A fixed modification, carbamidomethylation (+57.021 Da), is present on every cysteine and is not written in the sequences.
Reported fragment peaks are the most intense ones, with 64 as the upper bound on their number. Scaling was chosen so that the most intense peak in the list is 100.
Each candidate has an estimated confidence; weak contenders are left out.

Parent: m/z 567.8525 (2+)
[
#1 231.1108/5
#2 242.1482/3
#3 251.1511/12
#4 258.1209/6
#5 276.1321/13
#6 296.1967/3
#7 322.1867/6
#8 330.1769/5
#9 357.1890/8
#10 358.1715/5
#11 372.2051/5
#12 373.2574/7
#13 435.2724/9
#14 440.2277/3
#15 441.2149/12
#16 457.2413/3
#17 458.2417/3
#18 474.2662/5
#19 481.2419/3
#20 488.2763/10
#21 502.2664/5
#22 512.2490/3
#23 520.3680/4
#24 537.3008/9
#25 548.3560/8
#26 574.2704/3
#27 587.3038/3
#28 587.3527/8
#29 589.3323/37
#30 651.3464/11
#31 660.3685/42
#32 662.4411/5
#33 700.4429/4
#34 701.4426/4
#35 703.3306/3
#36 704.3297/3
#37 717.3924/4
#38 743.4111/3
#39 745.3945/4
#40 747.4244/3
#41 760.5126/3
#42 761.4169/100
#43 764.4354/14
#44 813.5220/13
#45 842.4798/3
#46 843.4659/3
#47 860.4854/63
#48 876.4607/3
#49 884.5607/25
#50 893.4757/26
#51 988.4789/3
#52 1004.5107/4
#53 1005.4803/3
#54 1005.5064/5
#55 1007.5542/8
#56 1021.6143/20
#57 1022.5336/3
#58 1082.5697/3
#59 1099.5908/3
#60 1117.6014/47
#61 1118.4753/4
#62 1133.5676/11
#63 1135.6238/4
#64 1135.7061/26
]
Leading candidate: IVFAGVILFR
Certainty: 90%
Other candidates: none in contention
Modifications: none
Chemical formula: C57H91N13O11
Mass error: -5.0 ppm
Explained intensity: 10%
Cleavages seen: 4 of 9
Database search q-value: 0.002
From protein: Uncharacterized protein C9orf57 (C9orf57, Q5W0N0)
Location: 26-35
Neutral mass: 1133.690 Da
Explained peaks:
322.1867 y2+
435.2724 y3+
548.3560 y4+
587.3527 b6+
700.4429 b7+
813.5220 b8+
1021.6143 y9+

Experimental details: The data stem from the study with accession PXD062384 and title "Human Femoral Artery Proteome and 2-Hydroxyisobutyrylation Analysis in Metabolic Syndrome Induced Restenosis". In terms of species, the sample is from Homo sapiens. Tissue ground in liquid nitrogen, lysed in Triton X-100 buffer with protease inhibitors, acetone precipitated, trypsin digested, reduced and alkylated, desalted on Strata X SPE; Khib peptide enrichment for the modification analysis; timsTOF Pro LC-MS/MS. The digest was prepared with trypsin. Instrument | timsTOF Pro. The software merged each recognised isotope cluster into one peak at charge 1.